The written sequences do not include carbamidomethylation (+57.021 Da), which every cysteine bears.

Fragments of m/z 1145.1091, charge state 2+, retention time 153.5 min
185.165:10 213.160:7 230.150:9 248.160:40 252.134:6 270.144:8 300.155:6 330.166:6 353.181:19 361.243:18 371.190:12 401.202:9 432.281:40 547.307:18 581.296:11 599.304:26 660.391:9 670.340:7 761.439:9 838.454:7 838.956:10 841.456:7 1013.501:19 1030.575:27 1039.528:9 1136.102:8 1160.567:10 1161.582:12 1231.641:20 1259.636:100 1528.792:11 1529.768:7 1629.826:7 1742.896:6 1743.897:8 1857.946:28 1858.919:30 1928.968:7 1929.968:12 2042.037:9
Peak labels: b12 at 1259.636, y4 at 432.281, y2 at 248.160, b18 at 1857.946, y10 at 1030.575, internal PTATID at 599.304, a12 at 1231.641, b10 at 1013.501, y3 at 361.243, y5 at 547.307, internal PTAT at 371.190, b19 isotope at 1929.968, y16++ isotope at 838.956, a2 at 185.165, b11 at 1160.567, y6 at 660.391, internal ATID at 401.202, y2-H2O at 230.150, b20 at 2042.037, y7 at 761.439, b17 isotope at 1743.897, parent-H2O++ at 1136.102, internal PTA at 270.144, b16 at 1629.826, b8 at 841.456, b2 at 213.160, y16++ at 838.454, b13-NH3++ at 670.340, b19 at 1928.968, b17 at 1742.896, internal PTA-H2O at 252.134, internal IDA at 300.155, internal TID at 330.166
First choice: IVSQADARGDFVPTATIDALTK
Assignment confidence: confident, 99%
Mods: none
Calculated monoisotopic mass: 2288.2012 Da
Mass error: +1.1 ppm
Neutral mass: 2288.204 Da
Order not shown by the fragments: I1-V2, S3-D6, A7-R8, G9-D10, P13-A15, T21-K22

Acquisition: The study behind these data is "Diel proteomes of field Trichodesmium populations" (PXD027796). Sample details: organism: Trichodesmium; material: colonies of mixed morphology; setting: open ocean surface, subtropical Atlantic; extract: SDS protein extract, tryptic digest. Protein digestion was performed with trypsin. Spectra from Q Exactive HF.